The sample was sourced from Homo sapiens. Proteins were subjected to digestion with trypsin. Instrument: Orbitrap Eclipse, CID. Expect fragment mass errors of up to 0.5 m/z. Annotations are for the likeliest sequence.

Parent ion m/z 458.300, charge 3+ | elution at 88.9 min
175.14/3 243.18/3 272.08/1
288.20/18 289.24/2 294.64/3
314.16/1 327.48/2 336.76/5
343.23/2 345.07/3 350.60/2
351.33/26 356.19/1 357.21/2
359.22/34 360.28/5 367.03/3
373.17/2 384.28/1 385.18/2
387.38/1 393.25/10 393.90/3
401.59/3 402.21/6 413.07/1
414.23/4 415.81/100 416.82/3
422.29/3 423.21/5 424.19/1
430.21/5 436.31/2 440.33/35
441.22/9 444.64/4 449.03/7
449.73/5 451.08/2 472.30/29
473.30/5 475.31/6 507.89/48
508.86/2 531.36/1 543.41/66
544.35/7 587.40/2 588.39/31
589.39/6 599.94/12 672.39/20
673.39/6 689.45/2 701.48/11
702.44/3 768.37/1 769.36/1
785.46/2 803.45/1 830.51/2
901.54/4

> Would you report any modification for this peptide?
Yes. Modification list: a TMTpro tag on the N-terminus.

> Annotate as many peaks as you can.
{"175.14": "y1+", "288.20": "y2+", "359.22": "y3+", "472.30": "y4+", "672.39": "y6+", "336.76": "y6++", "785.46": "y7+", "393.25": "y7++", "449.73": "y8++", "475.31": "b2+", "588.39": "b3+", "701.48": "b4+", "351.33": "b4++", "830.51": "b5+", "415.81": "b5++", "901.54": "b6+", "507.89": "b7++", "599.94": "b9++", "543.41": "y5+ or b8++", "360.28": "y3+ isotope", "473.30": "y4+ isotope", "589.39": "b3+ isotope", "673.39": "y6+ isotope", "702.44": "b4+ isotope"}

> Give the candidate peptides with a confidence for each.
(tmtpro)-AVLLEALALR
Match probability: 0.99

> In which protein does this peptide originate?
COP9 signalosome complex subunit 7a (COPS7A, Q9UBW8), residues 114 to 123.

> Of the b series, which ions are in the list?
b2, b3, b4, b5, b6, b7 and b9.